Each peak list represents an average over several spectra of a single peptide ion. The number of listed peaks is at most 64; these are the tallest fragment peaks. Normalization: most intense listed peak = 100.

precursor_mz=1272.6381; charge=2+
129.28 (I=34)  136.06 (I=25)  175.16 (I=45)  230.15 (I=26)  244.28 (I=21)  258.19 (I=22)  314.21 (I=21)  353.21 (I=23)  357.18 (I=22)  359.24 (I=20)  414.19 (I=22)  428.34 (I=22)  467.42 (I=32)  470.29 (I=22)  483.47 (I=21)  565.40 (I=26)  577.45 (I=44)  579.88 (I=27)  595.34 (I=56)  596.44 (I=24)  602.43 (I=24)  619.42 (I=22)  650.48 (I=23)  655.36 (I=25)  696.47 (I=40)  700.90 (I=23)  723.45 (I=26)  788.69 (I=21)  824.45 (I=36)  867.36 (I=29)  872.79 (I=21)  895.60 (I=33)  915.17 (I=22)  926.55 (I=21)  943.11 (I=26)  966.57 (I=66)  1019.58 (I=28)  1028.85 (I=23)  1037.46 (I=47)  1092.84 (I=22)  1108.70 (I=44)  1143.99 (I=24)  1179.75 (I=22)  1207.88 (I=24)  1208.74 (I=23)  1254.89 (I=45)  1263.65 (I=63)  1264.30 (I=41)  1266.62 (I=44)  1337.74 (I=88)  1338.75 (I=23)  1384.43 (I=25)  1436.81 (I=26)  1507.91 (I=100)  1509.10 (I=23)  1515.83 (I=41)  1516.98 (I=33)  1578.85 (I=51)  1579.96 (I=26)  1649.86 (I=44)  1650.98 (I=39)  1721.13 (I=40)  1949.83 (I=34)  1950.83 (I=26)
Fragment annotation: 175.16 -> y1 +R; 359.24 -> y3 +AI; 650.48 -> y6 +SFG; 1092.84 -> y10; 1179.75 -> y11 +S; 1266.62 -> y12 +S; 1337.74 -> y13 +A; 1436.81 -> y14 +V; 1507.91 -> y15 +A; 1578.85 -> y16 +A; 1649.86 -> y17 +A; 1721.13 -> y18 +A; 1949.83 -> y20 +TQ; 467.42 -> b4; 595.34 -> b5 +Q; 696.47 -> b6 +T; 824.45 -> b7 +Q; 895.60 -> b8 +A; 966.57 -> b9 +A; 1037.46 -> b10 +A; 1108.70 -> b11 +A; 577.45 -> b5-H2O; 1019.58 -> b10-H2O; 867.36 -> a8; 1207.88 -> b12 or y24++; 1263.65 -> parent-H2O++; 596.44 -> b5 13C; 1338.75 -> y13 13C; 1509.10 -> y15 13C; 1579.96 -> y16 13C; 1650.98 -> y17 13C; 1950.83 -> y20 13C
Candidate peptides:
- ELSHQTQAAAAVASSIAEESFGAIR 99%
Molecular formula: C108H174N32O39; Matched intensity: 61%; Order taken from the database: E1-H4, I16-E19, S20-G22, A23-I24

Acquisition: The sample was taken from Zea mays. Frag. method: HCD. Expect fragment mass errors of up to 0.5 m/z.